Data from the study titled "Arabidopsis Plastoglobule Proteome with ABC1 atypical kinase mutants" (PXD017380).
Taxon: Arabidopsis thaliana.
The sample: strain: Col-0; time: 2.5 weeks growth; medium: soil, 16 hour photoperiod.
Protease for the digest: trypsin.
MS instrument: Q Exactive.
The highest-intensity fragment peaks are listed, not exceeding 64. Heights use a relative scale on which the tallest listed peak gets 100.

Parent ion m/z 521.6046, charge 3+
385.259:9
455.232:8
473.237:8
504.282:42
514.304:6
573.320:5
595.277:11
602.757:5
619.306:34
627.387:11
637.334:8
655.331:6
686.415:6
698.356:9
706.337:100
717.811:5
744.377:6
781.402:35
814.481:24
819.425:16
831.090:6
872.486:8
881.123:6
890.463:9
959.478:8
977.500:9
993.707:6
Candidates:
#1 LETEISALSDSELR, highly likely, 90%
Theoretical neutral mass: 1561.7835 Da
Error: +5.4 ppm
Bonds covered: 6 of 13
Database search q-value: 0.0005
Neutral mass: 1561.792 Da
Annotated peaks: y4 = 504.282; y5 = 619.306; b6-18 = 655.331; y6 = 706.337; b7 = 744.377; y7 = 819.425; y8 = 890.463; y9-18 = 959.478; y9 = 977.500